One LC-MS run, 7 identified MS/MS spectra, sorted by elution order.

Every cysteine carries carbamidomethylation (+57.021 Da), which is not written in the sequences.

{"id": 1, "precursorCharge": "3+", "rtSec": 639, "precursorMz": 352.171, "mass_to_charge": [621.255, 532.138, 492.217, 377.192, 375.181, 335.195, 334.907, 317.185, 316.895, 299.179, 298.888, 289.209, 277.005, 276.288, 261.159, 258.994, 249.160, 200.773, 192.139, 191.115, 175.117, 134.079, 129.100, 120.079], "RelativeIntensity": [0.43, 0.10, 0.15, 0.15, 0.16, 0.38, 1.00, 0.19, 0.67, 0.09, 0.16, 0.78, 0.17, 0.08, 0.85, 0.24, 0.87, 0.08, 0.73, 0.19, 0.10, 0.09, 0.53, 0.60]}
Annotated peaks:
175.117 y1 +R
377.192 y3 +MA
492.217 y4 +D
621.255 y5 +E
375.181 y6²⁺ +K
191.115 a2
120.079 Imm-F
First choice: AFSKEDMAR
Reliability: 99%
Modified residues: none | Backbone bonds with an ion: 5 of 8 | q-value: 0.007

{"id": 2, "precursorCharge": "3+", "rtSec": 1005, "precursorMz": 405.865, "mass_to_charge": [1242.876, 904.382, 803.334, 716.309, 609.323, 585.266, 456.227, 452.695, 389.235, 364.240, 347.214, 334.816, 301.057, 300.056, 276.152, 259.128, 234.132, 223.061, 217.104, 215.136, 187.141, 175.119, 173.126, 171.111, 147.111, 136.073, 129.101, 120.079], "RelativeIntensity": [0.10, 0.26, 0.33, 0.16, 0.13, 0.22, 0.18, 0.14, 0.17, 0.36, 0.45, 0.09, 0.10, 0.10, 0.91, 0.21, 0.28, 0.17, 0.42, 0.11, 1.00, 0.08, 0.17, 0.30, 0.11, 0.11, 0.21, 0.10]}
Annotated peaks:
175.119 y1 +R
456.227 y4 +SHG
585.266 y5 +E
716.309 y6 +M
803.334 y7 +S
904.382 y8 +T
452.695 y8²⁺
215.136 b2 +TL
187.141 a2
First choice: TLPTSMESHGR
Reliability: 99%
Modified residues: none | Backbone bonds with an ion: 7 of 10 | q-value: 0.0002

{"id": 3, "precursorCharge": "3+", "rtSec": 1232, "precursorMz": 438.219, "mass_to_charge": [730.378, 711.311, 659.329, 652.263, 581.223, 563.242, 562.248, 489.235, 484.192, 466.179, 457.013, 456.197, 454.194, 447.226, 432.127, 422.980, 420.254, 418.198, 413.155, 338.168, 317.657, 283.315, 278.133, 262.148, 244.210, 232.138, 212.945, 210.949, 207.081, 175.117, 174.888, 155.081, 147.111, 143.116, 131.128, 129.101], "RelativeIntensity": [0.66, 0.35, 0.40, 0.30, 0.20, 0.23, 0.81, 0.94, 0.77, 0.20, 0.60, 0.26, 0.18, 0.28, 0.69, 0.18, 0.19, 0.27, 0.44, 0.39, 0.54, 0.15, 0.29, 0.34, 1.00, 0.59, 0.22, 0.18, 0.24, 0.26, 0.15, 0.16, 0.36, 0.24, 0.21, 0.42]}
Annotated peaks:
175.117 y1 +R
232.138 y2 +G
418.198 y4 +AD
489.235 y5 +A
659.329 y7 +GL
730.378 y8 +A
413.155 b4
207.081 b4²⁺
484.192 b5 +A
711.311 b8 +VAG
466.179 b5-H2O
456.197 a5
First choice: HAGM(ox)AVAGLAADGR
Reliability: 99%
Modified residues: oxidation on M4 | Backbone bonds with an ion: 9 of 13 | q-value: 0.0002 | Protein's organism: Arabidopsis thaliana

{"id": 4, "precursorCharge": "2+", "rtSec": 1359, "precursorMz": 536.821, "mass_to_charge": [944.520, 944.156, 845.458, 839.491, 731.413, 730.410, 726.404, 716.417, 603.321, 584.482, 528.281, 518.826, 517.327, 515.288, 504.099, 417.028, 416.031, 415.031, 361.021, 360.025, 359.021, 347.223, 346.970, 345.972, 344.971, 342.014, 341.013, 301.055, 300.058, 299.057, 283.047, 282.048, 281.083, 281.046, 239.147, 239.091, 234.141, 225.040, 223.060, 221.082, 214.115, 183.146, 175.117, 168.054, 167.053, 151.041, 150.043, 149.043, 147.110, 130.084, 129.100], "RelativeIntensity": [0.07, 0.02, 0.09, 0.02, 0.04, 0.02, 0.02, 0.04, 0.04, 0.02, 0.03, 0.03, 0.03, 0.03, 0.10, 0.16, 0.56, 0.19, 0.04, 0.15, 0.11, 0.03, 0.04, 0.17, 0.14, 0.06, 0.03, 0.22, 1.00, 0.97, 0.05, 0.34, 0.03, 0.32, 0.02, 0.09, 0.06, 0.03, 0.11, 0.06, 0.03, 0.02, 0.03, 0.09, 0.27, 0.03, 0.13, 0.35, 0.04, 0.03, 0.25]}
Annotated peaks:
147.110 y1 +K
234.141 y2 +S
347.223 y3 +L
517.327 y5 +GL
716.417 y7 +AQ
845.458 y8 +E
944.520 y9 +V
726.404 b7
839.491 b8 +L
129.100 y1-H2O
130.084 y1-NH3
First choice: KVEAQGLLSK
Reliability: 90%
Modified residues: none | Backbone bonds with an ion: 7 of 9 | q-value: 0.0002 | Protein's organism: Arabidopsis thaliana

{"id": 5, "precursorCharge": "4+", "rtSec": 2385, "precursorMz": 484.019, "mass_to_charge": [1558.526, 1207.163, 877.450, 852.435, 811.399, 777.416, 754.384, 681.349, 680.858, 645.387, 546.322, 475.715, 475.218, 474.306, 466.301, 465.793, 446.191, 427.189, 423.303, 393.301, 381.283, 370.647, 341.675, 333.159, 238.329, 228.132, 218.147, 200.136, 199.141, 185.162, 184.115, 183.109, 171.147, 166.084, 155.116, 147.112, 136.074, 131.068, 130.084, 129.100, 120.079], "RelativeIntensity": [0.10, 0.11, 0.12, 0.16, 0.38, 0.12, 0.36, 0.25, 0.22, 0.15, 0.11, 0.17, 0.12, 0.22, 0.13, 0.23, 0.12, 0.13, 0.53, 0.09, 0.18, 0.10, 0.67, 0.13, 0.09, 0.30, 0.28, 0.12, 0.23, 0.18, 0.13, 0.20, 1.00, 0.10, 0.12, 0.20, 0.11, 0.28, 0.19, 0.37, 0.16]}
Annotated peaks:
147.112 y1 +K
218.147 y2 +A
546.322 y5 +QTV
645.387 y6 +V
680.858 y13²⁺
754.384 y14²⁺ +F
811.399 y15²⁺ +N
199.141 b2 +VV
129.100 y1-H2O
130.084 y1-NH3
200.136 y2-H2O
171.147 a2
120.079 Imm-F
First choice: VVLNFSGRGDKDVQTVAK
Reliability: 90%
Modified residues: none | Backbone bonds with an ion: 8 of 17 | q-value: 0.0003

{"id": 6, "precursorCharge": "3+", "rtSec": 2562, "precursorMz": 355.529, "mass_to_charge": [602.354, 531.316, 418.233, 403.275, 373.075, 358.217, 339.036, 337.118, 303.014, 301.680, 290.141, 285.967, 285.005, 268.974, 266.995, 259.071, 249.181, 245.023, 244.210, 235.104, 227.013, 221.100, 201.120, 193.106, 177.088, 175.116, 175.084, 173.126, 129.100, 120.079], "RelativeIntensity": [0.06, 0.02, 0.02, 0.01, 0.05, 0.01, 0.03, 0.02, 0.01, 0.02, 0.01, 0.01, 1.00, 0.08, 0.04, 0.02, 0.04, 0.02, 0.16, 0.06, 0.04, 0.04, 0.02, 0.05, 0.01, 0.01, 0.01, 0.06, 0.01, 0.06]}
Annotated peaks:
175.116 y1 +R
290.141 y2 +D
418.233 y3 +K
531.316 y4 +L
602.354 y5 +A
301.680 y5²⁺
358.217 y6²⁺ +L
235.104 a2
120.079 Imm-F
First choice: DFSLALKDR
Reliability: 90%
Modified residues: none | Backbone bonds with an ion: 6 of 8 | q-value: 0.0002

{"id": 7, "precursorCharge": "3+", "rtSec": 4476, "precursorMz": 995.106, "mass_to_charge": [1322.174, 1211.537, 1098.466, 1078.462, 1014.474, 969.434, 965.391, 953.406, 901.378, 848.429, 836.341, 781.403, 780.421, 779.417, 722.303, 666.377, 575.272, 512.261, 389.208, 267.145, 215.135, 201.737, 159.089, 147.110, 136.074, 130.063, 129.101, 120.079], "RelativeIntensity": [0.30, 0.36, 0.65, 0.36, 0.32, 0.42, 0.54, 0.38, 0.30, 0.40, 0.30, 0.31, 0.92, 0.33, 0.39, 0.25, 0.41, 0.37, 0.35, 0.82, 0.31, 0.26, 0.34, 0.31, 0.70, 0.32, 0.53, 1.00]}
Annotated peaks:
147.110 y1 +K
389.208 y3 +NQ
575.272 y5 +GE
722.303 y6 +M(ox)
836.341 y7 +N
965.391 y8 +E
1078.462 y9 +I
1098.466 b9
1211.537 b10 +L
953.406 b16²⁺
129.101 y1-H2O
1014.474 y9-CH4SO
267.145 a2
215.135 internal LT
120.079 Imm-F
136.074 Imm-Y
First choice: FFSSKNEEELTSLDDYIENM(ox)GENQK
Reliability: 90%
Modified residues: oxidation on M20 | Backbone bonds with an ion: 9 of 24 | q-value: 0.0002

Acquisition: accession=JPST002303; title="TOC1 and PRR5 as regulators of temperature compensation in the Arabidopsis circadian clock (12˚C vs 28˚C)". Source organism: Arabidopsis thaliana. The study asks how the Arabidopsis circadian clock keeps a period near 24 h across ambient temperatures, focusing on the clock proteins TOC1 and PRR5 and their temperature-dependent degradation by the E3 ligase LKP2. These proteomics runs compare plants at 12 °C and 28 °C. Proteins were cut into peptides with trypsin. Instrument: Orbitrap Exploris 480 (fragmentation by HCD).